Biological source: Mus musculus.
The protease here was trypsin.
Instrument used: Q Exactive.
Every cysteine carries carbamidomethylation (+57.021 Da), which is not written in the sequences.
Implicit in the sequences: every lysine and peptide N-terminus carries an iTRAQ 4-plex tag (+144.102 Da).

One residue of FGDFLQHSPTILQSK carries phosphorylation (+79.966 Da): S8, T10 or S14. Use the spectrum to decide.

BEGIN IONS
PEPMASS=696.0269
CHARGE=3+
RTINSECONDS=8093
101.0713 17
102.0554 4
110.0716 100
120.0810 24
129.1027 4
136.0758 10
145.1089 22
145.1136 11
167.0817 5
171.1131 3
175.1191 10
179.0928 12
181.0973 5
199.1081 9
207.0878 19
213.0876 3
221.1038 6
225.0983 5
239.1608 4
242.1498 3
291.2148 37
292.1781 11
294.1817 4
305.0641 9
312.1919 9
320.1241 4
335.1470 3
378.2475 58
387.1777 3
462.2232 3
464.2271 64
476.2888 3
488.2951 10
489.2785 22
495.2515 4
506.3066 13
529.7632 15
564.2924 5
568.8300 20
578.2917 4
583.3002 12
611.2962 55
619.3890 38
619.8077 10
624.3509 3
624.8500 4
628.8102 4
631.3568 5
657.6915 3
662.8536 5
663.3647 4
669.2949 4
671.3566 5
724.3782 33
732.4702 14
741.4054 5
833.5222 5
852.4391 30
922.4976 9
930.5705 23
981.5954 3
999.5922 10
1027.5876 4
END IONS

The modification is assigned to S8: FGDFLQHS(ph)PTILQSK. Ion(s) y6 at 833.5222 and y7 at 930.5705: match for S8, no match for T10. y2 at 378.2475, y4 at 619.3890 and y7 at 930.5705 can be explained by S8 but not by S14.

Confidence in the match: near certain
Peaks accounted for: y1 +K = 291.2148, y2 +S = 378.2475, y3 +Q = 506.3066, y4 +L = 619.3890, y5 +I = 732.4702, y6 +T = 833.5222, y7 +P = 930.5705, b1 +F = 292.1781, b3 +GD = 464.2271, b4 +F = 611.2962, b5 +L = 724.3782, b6 +Q = 852.4391, b7++ +H = 495.2515, y3-H2O = 488.2951, y3-NH3 = 489.2785, y8-H3PO4 = 999.5922, y9-H3PO4++ = 568.8300, b8-H3PO4++ = 529.7632, b9-H3PO4++ = 578.2917, b10-H3PO4++ = 628.8102, b10-NH3++ = 669.2949, a4 = 583.3002, parent-H3PO4+++ = 663.3647, int(PT-CO) = 171.1131, int(PT-H2O) = 181.0973, int(PT) = 199.1081, int(LQ) = 242.1498, int(PTI-H2O) = 294.1817, int(HS(ph)) = 305.0641, int(PTI) = 312.1919, int(GDF) = 320.1241, immonium Q = 101.0713, immonium H = 110.0716, immonium F = 120.0810, tag ion = 145.1089